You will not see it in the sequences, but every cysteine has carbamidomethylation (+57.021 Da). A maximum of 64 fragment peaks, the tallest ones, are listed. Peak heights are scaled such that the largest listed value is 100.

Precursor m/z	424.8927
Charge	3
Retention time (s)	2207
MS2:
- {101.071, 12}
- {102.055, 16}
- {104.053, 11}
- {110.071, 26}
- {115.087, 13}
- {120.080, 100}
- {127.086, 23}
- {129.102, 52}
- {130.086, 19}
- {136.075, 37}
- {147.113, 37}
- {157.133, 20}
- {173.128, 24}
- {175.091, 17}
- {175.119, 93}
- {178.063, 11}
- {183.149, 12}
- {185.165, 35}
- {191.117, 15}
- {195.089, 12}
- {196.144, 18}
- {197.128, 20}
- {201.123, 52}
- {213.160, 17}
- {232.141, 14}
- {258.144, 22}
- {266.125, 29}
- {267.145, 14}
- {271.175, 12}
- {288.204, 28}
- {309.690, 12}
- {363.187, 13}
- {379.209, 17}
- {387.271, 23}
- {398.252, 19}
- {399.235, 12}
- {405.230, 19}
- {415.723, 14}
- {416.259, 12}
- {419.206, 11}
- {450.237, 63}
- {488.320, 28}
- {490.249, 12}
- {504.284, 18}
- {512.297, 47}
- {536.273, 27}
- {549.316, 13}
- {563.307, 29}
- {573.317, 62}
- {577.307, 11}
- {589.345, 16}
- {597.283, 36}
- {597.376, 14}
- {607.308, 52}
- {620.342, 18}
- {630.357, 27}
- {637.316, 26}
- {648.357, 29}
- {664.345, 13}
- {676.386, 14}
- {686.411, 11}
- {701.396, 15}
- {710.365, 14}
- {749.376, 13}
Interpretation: GHAIAM[Oxidation]LLSSEK
How sure: confident, 99%
Elemental formula: C54H93N15O18S
Precursor error: +1.5 ppm
Matched intensity: 24%
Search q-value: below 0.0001
Protein: Peptidase, M28 family protein (TGME49_225850, S8F0T7)
Location: 1305-1316
Measured neutral mass: 1271.656 Da
Order taken from the database: G1-H2, A5-M6, L8-S9, S10-E11
Peak identities: 102.055 [immonium E] | 104.053 [immonium M] | 110.071 [immonium H] | 129.102 [y(1)-H2O] | 130.086 [y(1)-NH3] | 147.113 [y(1)] | 195.089 [b(2)] | 258.144 [y(2)-H2O] | 266.125 [b(3)] | 363.187 [y(3)] | 379.209 [b(4)] | 490.249 [b(10)-H2O++] | 504.284 [y(9)++] | 563.307 [y(5)] | 597.283 [b(6)] | 676.386 [y(6)] | 710.365 [b(7)]

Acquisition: Origin (species): Toxoplasma gondii ME49. Sample details: strain: ME49; extract: in-gel tryptic digest. Protein cleavage by trypsin. Note that the instrument was Orbitrap Eclipse.